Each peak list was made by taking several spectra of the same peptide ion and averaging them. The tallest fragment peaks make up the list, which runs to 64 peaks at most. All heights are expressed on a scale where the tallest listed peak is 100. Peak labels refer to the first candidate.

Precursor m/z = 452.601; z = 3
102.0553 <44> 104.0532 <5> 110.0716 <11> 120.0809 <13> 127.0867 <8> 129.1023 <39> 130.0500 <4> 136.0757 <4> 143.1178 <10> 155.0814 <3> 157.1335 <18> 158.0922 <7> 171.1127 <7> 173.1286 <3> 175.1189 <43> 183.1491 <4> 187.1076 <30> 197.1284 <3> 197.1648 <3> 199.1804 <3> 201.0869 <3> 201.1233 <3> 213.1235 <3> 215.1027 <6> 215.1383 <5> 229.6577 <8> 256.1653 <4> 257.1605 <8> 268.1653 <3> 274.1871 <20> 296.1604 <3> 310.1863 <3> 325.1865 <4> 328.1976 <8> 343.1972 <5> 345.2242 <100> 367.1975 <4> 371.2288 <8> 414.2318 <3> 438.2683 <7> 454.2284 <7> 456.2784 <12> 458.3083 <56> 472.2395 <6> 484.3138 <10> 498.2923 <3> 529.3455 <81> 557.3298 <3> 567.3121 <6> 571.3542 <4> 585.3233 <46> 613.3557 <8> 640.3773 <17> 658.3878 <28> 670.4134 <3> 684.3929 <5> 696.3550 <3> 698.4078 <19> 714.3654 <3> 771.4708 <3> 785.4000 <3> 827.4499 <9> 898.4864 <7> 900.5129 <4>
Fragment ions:
- imm(E), 102.0553
- internal-AV-CO, 143.1178
- y1-NH3+, 158.0922
- internal-AV, 171.1127
- y1+, 175.1189
- a2+, 187.1076
- internal-EA, 201.0869
- b2+, 215.1027
- y4++, 229.6577
- internal-AIA, 256.1653
- y2-NH3+, 257.1605
- y2+, 274.1871
- b3-H2O+, 325.1865
- y3-NH3+, 328.1976
- b3+, 343.1972
- y3+, 345.2242
- internal-KIE, 371.2288
- b7++, 414.2318
- b4-H2O+, 438.2683
- b4+, 456.2784
- y4+, 458.3083
- internal-KIEI, 484.3138
- y9-H2O++, 498.2923
- y5+, 529.3455
- a5+, 557.3298
- b5-H2O+, 567.3121
- y10++, 571.3542
- b5+, 585.3233
- y6-H2O+, 640.3773
- y6+, 658.3878
- a6+, 670.4134
- b6+, 698.4078
- y7+, 771.4708
- b7+, 827.4499
- b8+, 898.4864
- y8+, 900.5129
Top hit: DVKIEIEAIAVR (low); else DVKLEIEAIAVR (very low)

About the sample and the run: This one is from Escherichia coli. The fragmentation method was HCD.